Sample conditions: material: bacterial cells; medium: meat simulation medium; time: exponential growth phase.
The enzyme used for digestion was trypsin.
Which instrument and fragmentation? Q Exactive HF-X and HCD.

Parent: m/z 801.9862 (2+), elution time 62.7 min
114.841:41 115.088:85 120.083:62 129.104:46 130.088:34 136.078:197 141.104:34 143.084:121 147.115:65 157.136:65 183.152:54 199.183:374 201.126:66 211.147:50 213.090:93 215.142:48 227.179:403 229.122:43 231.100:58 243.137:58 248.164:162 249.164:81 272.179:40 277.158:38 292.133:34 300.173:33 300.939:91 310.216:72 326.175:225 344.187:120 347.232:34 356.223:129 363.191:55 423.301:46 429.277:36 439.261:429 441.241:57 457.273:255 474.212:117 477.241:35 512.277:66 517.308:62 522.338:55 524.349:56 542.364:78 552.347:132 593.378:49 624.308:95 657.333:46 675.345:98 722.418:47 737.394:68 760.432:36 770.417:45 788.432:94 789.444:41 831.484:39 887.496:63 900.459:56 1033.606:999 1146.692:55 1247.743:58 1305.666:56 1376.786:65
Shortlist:
* LLETIPTIEAYLVK, probability 99%
Molecular formula: C76H127N15O22
Theoretical neutral mass: 1601.9280 Da
Intensity explained: 70%
Backbone bonds with an ion: 8 of 13
Precursor neutral mass: 1601.958 Da
Residues the ladder does not order: P6-I8, Y11-V13
Fragment assignments: y9+ (1033.606), b4-H2O+ (439.261), b2+ (227.179), a2+ (199.183), b4+ (457.273), int LET-H2O (326.175), imm Y (136.078), b5-H2O+ (552.347), b3+ (356.223), int LET (344.187), int PTIEAY (675.345), int ET-H2O (213.090), int YL-CO (249.164), int PTIEA (512.277), y1+ (147.115), y12+ (1376.786), y9++ (517.308), int ET (231.100), y11+ (1247.743), int LE (243.137), int ETIP (441.241), y4+ (522.338), y10+ (1146.692), int IP-CO (183.152), int IP (211.147), y5+ (593.378), int TI (215.142), y6+ (722.418), y1-H2O+ (129.104), int YL (277.158), a4+ (429.277), int IEAY (477.241), y1-NH3+ (130.088)